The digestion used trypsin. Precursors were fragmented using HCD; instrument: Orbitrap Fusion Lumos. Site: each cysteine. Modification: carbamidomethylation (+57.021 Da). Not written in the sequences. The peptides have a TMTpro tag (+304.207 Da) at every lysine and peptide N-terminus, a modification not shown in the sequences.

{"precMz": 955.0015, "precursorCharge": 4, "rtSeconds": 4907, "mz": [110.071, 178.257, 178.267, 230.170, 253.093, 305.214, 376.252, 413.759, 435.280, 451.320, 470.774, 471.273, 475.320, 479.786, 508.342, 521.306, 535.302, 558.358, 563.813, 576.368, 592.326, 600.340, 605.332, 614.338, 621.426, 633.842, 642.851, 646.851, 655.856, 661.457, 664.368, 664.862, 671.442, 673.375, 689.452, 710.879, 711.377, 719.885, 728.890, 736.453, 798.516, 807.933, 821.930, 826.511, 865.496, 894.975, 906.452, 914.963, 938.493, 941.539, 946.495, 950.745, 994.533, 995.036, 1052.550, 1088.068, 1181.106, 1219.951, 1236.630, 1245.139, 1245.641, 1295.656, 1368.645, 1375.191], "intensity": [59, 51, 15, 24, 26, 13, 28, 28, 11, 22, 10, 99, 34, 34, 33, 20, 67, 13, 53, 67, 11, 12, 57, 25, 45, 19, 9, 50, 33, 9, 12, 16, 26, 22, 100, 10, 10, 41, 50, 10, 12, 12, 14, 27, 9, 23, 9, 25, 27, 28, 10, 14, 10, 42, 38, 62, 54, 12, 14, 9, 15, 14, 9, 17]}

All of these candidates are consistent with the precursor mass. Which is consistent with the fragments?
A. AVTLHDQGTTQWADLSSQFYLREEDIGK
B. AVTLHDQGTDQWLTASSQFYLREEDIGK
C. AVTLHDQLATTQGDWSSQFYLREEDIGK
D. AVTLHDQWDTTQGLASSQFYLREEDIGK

Option A: AVTLHDQGTTQWADLSSQFYLREEDIGK.

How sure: 0.99
Interpreted peaks: b4 = 689.45; b6 2+ = 471.27; b7 2+ = 535.30; b3 = 576.37; y16 2+ = 1088.07; immonium H = 110.07; b9-H2O 2+ = 605.33; y17 2+ = 1181.11; b8 2+ = 563.81; b11 2+ = 728.89; y3 = 621.43; y14 2+ = 995.04; b11-H2O 2+ = 719.89; y15 2+ = 1052.55; b2 = 475.32; y2 = 508.34; b10-H2O 2+ = 655.86; b6 = 941.54; b1 = 376.25; b5 2+ = 413.76; y13 2+ = 938.49; b5 = 826.51; b4-H2O = 671.44; int HD = 253.09; b14 2+ = 914.96; b9 2+ = 614.34; y12 2+ = 894.98; y1 = 451.32; b10 2+ = 664.86; y18 2+ M+1 = 1245.64; p-NH3 4+ = 950.75; b12 2+ = 821.93; y18-NH3 2+ = 1236.63; y19 2+ = 1295.66; whole tag = 305.21; b3-H2O = 558.36; a5 = 798.52; y4 = 736.45; y6 = 994.53; y5 = 865.50; b14-NH3 2+ = 906.45; a4 = 661.46; y18 2+ = 1245.14